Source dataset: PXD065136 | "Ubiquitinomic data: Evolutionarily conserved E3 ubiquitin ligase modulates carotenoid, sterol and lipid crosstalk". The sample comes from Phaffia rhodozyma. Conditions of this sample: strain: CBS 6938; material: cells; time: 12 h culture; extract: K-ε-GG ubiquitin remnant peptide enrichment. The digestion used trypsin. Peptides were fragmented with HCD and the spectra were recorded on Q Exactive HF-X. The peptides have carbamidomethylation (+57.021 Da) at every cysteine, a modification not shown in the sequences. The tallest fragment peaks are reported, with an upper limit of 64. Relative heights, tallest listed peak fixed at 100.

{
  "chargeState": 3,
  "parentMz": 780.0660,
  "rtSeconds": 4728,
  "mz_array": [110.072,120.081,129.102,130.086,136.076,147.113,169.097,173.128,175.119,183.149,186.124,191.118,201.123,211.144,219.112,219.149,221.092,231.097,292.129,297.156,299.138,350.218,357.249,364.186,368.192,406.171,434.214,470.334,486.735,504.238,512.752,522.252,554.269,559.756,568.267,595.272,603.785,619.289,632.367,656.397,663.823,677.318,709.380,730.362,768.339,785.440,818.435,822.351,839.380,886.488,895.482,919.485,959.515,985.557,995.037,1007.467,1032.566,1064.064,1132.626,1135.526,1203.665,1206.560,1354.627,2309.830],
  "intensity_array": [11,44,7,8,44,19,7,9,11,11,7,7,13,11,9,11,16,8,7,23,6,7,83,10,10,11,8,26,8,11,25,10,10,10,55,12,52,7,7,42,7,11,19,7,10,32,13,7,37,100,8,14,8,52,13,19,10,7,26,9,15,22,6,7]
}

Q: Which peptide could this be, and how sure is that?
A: YGANPHQAPAQAFVTEGELPIK, 99%

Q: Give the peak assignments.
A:
147.11 y1
357.25 y3
470.33 y4
656.40 y6
785.44 y7
886.49 y8
985.56 y9
1132.63 y10
1203.67 y11
221.09 b2
292.13 b3
406.17 b4
768.34 b7
839.38 b8
1007.47 b10
504.24 b10²⁺
1135.53 b11
568.27 b11²⁺
1206.56 b12
603.79 b12²⁺
677.32 b13²⁺
129.10 y1-H2O
130.09 y1-NH3
822.35 b8-NH3
559.76 b11-NH3²⁺
595.27 b12-NH3²⁺
169.10 int. AP
173.13 int. VT-CO
183.15 int. LP-CO
191.12 int. AF-CO
201.12 int. VT
211.14 int. LP
219.11 int. AF
231.10 int. TE
297.16 int. QAP
368.19 int. QAPA
434.21 int. PHQA
110.07 immonium H
120.08 immonium F
136.08 immonium Y

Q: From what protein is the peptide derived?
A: Aicarft impchase bienzyme (ADE10, A0A0F7SIV7), residues 218 to 239.